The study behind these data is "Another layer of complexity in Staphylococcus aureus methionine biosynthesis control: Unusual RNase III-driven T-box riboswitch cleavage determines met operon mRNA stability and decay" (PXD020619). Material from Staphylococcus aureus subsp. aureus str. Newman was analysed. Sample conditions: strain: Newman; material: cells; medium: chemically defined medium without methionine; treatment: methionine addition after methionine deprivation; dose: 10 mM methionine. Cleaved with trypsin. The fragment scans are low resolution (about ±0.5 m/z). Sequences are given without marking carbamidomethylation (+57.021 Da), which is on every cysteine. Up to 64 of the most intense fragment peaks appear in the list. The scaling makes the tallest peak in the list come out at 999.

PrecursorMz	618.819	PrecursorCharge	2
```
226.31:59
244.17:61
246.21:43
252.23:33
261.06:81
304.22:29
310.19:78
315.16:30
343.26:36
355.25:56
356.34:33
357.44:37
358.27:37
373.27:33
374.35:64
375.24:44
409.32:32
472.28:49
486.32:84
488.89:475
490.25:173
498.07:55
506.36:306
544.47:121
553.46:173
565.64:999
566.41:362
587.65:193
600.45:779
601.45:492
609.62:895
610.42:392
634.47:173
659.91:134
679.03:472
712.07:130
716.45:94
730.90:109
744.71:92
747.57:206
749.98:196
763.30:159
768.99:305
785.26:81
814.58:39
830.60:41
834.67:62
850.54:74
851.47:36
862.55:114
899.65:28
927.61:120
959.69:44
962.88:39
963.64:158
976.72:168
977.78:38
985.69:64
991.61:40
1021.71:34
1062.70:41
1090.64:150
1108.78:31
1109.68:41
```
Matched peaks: 244.17 is b2-NH3, 261.06 is b2, 310.19 is y2, 374.35 is y6^2, 375.24 is b3, 409.32 is y3, 472.28 is b4-H2O, 488.89 is y8^2, 490.25 is b4, 506.36 is y4, 544.47 is y9-H2O^2, 553.46 is y9^2, 609.62 is precursor-H2O^2, 634.47 is y5, 747.57 is y6, 862.55 is y7, 927.61 is b8, 959.69 is y8-NH3, 976.72 is y8, 977.78 is y8 M+1, 1062.70 is a9, 1090.64 is b9
ID: MENDIKPVYK
How sure: 99%
PTMs: none; Theoretical neutral mass: 1235.6220 Da; Explained intensity: 37%; Cleavages seen: 9 of 9; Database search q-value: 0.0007; From protein: Carbamoyl phosphate synthase large chain (carB, A6QGA4); Species: Staphylococcus aureus; Order taken from the database: none